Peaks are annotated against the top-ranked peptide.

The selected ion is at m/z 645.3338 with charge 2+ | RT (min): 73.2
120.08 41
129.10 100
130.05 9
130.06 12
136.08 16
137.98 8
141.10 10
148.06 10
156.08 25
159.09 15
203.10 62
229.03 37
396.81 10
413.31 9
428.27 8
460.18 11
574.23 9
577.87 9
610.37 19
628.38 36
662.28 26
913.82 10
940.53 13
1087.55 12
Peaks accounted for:
- 203.10: y2 +PS
- 662.28: y6
- 428.27: b3 +KLW
- 628.38: b5 +TV
- 940.53: b8 +PTN
- 1087.55: b9 +M(+15.99)
- 610.37: b5-H2O
- 159.09: imm. W
Sequence: KLWTVPTNM(+15.99)PS 90%
Theoretical neutral mass: 1288.6486 Da
Precursor mass error: +3.5 ppm
Intensity explained: 37%
Backbone bonds with an ion: 4 of 10
Protein: Oligodendrocyte-myelin glycoprotein (OMG, P23515)
Protein's organism: Homo sapiens

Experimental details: Organism of origin: Homo sapiens. Sample details: material: frontal cortex; clinical group: Alzheimer's disease. Protease used: Lys-N. The peptide ions were fragmented by HCD; the mass spectrometer was Orbitrap Eclipse.